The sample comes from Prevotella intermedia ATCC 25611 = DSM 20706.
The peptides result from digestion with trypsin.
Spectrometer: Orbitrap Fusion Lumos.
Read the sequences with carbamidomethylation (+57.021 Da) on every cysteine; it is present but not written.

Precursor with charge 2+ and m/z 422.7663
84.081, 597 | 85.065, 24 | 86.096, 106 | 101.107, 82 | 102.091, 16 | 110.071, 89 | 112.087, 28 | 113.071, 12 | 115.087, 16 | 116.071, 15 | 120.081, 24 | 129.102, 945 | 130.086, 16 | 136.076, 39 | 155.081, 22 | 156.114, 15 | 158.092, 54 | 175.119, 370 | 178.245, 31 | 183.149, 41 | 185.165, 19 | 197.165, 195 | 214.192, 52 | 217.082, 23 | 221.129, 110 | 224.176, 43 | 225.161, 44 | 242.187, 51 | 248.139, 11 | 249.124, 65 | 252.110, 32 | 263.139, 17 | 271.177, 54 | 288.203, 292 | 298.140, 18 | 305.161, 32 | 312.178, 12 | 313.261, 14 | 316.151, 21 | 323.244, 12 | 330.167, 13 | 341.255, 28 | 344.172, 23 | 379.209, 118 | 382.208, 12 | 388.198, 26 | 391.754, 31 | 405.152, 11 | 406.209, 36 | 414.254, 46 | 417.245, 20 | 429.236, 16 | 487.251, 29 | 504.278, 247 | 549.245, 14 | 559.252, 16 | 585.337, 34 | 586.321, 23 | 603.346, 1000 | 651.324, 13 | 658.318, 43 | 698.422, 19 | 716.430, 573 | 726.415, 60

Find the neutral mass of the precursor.
843.518 Da, which is the difference m/z − 1.00728 multiplied by 2.

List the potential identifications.
KIVSEIR (confidence 99%)

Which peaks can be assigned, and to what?
mz,ion
84.081,imm K-NH3
86.096,imm L/I
101.107,a1
112.087,imm R-NH3
158.092,y1-NH3
175.119,y1
214.192,a2
217.082,internal SE
224.176,b2-H2O
225.161,b2-NH3
242.187,b2
271.177,y2-NH3
288.203,y2
298.140,internal VSE-H2O
313.261,a3
316.151,internal VSE
323.244,b3-H2O
330.167,internal SEI
341.255,b3
414.254,p-NH3++
417.245,y3
429.236,internal IVSE
487.251,y4-NH3
504.278,y4
585.337,y5-H2O
586.321,y5-NH3
603.346,y5
698.422,y6-H2O
716.430,y6